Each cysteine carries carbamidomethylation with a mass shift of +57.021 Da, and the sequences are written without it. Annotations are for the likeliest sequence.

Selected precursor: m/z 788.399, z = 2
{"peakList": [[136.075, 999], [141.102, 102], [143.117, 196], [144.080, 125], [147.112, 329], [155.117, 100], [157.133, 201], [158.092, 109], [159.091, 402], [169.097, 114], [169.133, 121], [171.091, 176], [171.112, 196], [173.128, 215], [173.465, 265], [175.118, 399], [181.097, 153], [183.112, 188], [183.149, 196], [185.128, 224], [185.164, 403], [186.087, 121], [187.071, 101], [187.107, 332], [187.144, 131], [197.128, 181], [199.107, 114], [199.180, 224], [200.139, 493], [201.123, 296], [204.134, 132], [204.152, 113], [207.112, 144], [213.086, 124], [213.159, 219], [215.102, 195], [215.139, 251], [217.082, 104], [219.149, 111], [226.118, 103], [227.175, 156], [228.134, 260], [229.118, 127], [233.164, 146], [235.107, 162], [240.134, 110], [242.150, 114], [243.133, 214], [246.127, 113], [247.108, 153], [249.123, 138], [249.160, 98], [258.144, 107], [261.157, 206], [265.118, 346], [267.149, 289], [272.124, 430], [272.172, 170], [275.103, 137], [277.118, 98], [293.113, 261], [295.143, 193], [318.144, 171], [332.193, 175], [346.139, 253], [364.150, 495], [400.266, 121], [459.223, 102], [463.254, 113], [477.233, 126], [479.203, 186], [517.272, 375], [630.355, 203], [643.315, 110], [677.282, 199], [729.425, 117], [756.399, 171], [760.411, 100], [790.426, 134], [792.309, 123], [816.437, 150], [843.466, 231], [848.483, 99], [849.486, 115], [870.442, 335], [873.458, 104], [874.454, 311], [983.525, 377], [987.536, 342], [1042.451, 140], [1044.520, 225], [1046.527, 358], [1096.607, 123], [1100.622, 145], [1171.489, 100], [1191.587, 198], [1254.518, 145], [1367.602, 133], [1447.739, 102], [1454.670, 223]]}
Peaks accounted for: 147.112 y(1); 204.134 y(2); 261.157 y(3); 332.193 y(4); 517.272 y(6); 630.355 y(7); 816.437 y(8); 1044.520 y(10); 1191.587 y(11); 215.102 b(2); 272.124 b(3); 187.107 a(2); 159.091 Imm-W
Best candidate: DVGLFNNWIGQAGGK
Assignment confidence: 0.99
Modifications: none | Theoretical neutral mass: 1574.7841 Da | Explained intensity: 17% | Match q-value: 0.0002 | Measured neutral mass: 1574.783 Da

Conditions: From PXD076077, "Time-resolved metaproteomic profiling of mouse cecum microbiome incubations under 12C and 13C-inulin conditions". Protease for the digest: trypsin. Instrument = Orbitrap Fusion; fragmentation = HCD.